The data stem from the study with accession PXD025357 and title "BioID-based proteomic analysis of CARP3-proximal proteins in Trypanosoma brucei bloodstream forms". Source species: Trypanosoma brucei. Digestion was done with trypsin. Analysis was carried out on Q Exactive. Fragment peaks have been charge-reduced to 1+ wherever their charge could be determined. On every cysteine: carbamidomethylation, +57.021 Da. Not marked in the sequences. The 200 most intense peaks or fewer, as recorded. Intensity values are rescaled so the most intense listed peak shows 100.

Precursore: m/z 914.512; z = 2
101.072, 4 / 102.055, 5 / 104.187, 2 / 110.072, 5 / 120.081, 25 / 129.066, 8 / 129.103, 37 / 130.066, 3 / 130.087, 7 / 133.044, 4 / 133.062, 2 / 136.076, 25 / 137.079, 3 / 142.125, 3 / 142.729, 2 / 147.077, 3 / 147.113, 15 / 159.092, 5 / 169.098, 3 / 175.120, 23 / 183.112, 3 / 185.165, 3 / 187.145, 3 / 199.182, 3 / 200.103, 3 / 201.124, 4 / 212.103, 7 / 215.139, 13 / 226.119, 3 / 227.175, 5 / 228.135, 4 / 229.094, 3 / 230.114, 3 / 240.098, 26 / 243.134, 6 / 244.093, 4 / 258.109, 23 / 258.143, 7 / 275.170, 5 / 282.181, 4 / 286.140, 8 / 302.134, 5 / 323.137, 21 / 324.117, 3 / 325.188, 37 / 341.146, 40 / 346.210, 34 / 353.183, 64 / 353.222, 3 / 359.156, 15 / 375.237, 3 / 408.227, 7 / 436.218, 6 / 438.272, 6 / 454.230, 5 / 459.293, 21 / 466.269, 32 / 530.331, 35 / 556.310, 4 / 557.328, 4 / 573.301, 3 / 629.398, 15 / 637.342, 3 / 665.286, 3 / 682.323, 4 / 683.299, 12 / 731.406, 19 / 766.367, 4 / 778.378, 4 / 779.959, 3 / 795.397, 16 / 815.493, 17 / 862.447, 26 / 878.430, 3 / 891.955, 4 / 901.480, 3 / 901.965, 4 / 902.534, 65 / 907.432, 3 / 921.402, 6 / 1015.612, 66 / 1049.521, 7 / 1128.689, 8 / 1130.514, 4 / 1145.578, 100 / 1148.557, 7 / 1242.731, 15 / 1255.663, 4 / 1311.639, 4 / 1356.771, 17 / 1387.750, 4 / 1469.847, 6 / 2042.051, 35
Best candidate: EQTLNNLLSSVVALAQK
Confidence: high, 99%
Modifications: none; Calculated mass: 1827.0102 Da; Bond coverage: 14 of 16; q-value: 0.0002; From protein: Ubiquitin-like 1-activating enzyme E1A (Tb09.211.3610, Q38DE8); Taxon: Trypanosoma brucei; Measured neutral mass: 1827.009 Da; Residues the ladder does not order: E1-Q2, S10-V11
Annotation: 101.07 immonium Q; 102.06 a1; 129.10 y1-H2O; 130.09 y1-NH3; 147.11 y1; 183.11 int(LS-H2O); 187.15 int(TL-CO); 199.18 int(LL-CO); 200.10 int(AQ); 201.12 int(LS); 215.14 int(TL); 227.18 int(LL); 228.14 int(LN); 229.09 int(NN); 230.11 a2; 240.10 b2-H2O; 258.11 b2; 258.14 y2-NH3; 275.17 y2; 341.15 b3-H2O; 346.21 y3; 359.16 b3; 454.23 b4-H2O; 459.29 y4; 530.33 y5; 629.40 y6; 682.32 b6-H2O; 683.30 b6-NH3; 795.40 b7-H2O; 815.49 y8; 902.53 y9; 1015.61 y10; 1128.69 y11; 1242.73 y12; 1356.77 y13; 1469.85 y14